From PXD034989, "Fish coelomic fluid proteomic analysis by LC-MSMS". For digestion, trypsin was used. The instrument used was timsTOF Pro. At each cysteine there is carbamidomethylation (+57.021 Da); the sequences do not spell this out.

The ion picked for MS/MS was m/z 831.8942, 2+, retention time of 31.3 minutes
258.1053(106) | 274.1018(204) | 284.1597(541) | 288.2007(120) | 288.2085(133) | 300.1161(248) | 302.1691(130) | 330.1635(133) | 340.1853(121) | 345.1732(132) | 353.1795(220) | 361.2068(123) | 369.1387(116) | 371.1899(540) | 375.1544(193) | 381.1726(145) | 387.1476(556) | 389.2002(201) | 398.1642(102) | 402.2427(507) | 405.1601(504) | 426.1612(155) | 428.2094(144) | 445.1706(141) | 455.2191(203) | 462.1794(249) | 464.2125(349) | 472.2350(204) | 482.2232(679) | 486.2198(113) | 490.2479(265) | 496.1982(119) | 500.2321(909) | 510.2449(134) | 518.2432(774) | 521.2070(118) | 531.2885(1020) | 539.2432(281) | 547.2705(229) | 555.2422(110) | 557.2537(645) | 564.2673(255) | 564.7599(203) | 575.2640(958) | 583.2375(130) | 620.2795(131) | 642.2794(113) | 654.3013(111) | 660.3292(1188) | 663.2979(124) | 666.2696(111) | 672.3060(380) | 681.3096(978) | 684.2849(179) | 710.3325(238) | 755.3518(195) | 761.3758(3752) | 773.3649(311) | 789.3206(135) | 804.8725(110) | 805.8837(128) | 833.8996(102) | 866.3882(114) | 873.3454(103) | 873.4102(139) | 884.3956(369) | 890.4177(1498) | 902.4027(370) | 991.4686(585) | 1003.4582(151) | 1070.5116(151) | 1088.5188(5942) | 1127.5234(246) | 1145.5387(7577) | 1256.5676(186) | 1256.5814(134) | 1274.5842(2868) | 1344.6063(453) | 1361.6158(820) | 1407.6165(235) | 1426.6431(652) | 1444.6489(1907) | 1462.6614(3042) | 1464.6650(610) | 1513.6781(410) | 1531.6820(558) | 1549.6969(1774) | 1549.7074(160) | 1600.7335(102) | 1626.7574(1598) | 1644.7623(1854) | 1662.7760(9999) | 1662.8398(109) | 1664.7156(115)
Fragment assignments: 288.2007: y2 +LR, 402.2427: y3 +N, 531.2885: y4 +E, 660.3292: y5 +E, 761.3758: y6 +T, 890.4177: y7 +E, 991.4686: y8 +T, 1088.5188: y9 +P, 1145.5387: y10 +G, 1274.5842: y11 +E, 1361.6158: y12 +S, 681.3096: y12(2+), 1462.6614: y13 +T, 1549.6969: y14 +S, 302.1691: b3 +IST, 389.2002: b4 +S, 518.2432: b5 +E, 575.2640: b6 +G, 773.3649: b8 +PT, 902.4027: b9 +E, 1003.4582: b10 +T, 1070.5116: y9-H2O, 1127.5234: y10-H2O, 564.2673: y10-H2O(2+), 564.7599: y10-NH3(2+), 1256.5814: y11-H2O, 1344.6063: y12-NH3, 672.3060: y12-H2O(2+), 1444.6489: y13-H2O, 1531.6820: y14-H2O, 284.1597: b3-H2O, 371.1899: b4-H2O, 500.2321: b5-H2O, 557.2537: b6-H2O, 654.3013: b7-H2O, 755.3518: b8-H2O, 884.3956: b9-H2O, 361.2068: a4, 490.2479: a5, 547.2705: a6, 1662.7760: precursor, 274.1018: int. SEG, 405.1601: int. STSE, 486.2198: int. EENL
Rank 1: ISTSEGPTETEENLR
Estimated confidence: confident, 99%
Modified residues: none
Molecular formula: C67H111N19O30
Theoretical neutral mass: 1661.7744 Da
Backbone bonds with an ion: 13 of 14
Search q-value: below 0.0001
Source protein: Cholesteryl ester transfer protein (LOC109080618, A0A8C1GWW7)
Residues: 408-422
Measured neutral mass: 1661.774 Da